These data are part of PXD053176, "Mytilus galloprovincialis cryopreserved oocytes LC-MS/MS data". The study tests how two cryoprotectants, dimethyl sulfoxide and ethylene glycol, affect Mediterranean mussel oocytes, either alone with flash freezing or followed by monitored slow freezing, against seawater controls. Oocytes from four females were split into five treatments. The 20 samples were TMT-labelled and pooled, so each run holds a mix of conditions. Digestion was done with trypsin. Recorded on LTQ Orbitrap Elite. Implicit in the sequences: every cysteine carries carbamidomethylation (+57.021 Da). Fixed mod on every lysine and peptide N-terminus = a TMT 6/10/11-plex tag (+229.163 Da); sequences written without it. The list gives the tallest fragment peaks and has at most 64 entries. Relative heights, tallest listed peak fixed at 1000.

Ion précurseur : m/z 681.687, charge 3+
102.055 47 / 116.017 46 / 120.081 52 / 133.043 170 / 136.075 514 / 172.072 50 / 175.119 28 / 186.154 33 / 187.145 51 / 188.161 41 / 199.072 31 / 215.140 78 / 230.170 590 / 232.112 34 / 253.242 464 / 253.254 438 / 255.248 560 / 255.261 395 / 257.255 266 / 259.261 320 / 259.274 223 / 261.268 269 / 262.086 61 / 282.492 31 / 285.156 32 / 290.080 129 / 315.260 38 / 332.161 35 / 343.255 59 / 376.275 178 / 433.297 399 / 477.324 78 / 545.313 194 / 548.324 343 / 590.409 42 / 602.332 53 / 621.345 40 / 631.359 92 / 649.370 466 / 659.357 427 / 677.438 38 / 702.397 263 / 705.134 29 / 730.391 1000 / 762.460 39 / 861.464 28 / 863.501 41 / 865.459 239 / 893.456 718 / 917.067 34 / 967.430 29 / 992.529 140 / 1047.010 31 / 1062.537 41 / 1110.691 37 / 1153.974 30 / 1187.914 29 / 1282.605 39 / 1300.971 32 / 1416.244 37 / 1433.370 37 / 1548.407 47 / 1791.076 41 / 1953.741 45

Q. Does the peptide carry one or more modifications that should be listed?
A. Yes, the peptide carries deamidation on N13.

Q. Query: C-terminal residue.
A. K = lysine.

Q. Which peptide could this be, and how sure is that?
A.
#1 LSDGGAYVCEITN(deam)GK	confident

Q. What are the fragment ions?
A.
102.055,immonium E
133.043,immonium C(cam)
136.075,immonium Y
187.145,IT-CO internal
215.140,IT internal
230.170,cleaved tag
262.086,CE-CO internal
290.080,CE internal
315.260,a(1)
343.255,b(1)
376.275,y(1)
433.297,y(2)
545.313,b(3)
548.324,y(3)
602.332,b(4)
631.359,y(4)-H2O
649.370,y(4)
659.357,b(5)
702.397,a(6)
730.391,b(6)
762.460,y(5)
865.459,a(7)
893.456,b(7)
992.529,b(8)

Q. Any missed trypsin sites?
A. The peptide contains none.

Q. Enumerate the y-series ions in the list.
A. y1, y2, y3, y4 and y5.

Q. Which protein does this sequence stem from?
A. Obscurin-RhoGEF (MGAL_10B050380, A0A8B6D3Z8), residues 2205 to 2219.

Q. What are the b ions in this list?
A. b1, b3, b4, b5, b6, b7 and b8.